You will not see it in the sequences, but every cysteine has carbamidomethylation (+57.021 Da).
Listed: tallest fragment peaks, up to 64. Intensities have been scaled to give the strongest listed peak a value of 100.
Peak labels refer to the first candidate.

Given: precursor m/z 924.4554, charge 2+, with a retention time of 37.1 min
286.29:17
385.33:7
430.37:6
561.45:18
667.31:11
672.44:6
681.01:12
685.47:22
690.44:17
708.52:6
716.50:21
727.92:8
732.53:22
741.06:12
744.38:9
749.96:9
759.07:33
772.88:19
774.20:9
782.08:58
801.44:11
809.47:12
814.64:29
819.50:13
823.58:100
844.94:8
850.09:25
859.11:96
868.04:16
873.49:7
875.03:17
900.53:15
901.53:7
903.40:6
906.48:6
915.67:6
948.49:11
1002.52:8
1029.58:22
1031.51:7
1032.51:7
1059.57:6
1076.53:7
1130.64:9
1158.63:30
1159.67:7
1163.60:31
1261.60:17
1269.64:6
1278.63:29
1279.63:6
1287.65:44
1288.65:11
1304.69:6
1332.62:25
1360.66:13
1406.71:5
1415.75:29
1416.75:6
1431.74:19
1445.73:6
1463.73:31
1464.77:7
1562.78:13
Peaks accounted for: 561.45: y5, 690.44: y6, 819.50: y7, 948.49: y8, 1076.53: y9, 1163.60: y10, 1278.63: y11, 1406.71: y12, 1463.73: y13, 732.53: y13++, 1562.78: y14, 782.08: y14++, 875.03: y15++, 286.29: b2, 385.33: b3, 685.47: b6, 900.53: b8, 1029.58: b9, 1158.63: b10, 1287.65: b11, 1415.75: b12, 708.52: b12++, 759.07: b13++, 823.58: b14++, 859.11: b15++, 672.44: y6-H2O, 801.44: y7-H2O, 1059.57: y9-NH3, 1261.60: y11-NH3, 1445.73: y13-H2O, 667.31: b6-H2O, 1269.64: b11-H2O, 744.38: a7, 1130.64: a10, 915.67: p-H2O++, 901.53: b8 isotope, 1159.67: b10 isotope, 1279.63: y11 isotope, 1288.65: b11 isotope, 1416.75: b12 isotope, 1464.77: y13 isotope
Call: VWVGKDSQEEEKTEAL
Match probability: 99%
Mods: none; Elemental formula: C80H126N20O30; Precursor error: +0.7 ppm; Bonds covered: 15 of 15; Order not shown by the fragments: none

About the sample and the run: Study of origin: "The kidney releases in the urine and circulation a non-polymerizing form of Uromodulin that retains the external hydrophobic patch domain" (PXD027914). The sample was obtained from Homo sapiens. Sample conditions: method: Orbitrap Fusion Lumos, chymotrypsin digest, CID. The digestion used chymotrypsin. Method used for fragmentation: CID. Fragment tolerance: 0.5 m/z.